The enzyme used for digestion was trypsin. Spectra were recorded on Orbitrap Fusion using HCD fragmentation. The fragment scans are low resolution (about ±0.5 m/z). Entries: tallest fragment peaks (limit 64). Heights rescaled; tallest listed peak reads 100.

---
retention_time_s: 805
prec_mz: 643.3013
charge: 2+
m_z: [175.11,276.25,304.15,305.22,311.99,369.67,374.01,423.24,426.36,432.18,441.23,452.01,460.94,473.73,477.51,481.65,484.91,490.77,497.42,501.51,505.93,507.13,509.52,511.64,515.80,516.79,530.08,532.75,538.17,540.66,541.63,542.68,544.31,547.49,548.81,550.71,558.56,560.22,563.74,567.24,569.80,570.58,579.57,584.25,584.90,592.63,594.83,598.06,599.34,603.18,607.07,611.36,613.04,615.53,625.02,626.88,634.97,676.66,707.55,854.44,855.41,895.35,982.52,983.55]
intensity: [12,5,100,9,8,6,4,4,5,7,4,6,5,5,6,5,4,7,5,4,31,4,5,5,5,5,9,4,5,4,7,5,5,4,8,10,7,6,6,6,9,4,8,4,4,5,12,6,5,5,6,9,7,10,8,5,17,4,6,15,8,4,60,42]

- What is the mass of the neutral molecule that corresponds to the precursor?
  The expression (m/z − 1.00728) × 2 evaluates to 1284.588 Da.

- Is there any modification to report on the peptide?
  Yes - carbamidomethylation on C1.

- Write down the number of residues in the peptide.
  10 residues in total.

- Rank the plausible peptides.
  C[Carbamidomethyl]DRPIPQDER
Confidence in the match: high

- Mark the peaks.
  y1 (175.11) | y2 (304.15) | y7 (854.44) | y8^2 (505.93) | b3 (432.18) | b8 (982.52) | y7 13C (855.41) | b8 13C (983.55)

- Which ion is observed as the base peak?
  Assignment for m/z 304.15: y2, i.e. the last 2 residues (ER), charge 1+.

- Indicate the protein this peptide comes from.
  CTP synthase (pyrG, B7KUU9), residues 211 to 220.

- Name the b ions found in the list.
  b3 and b8.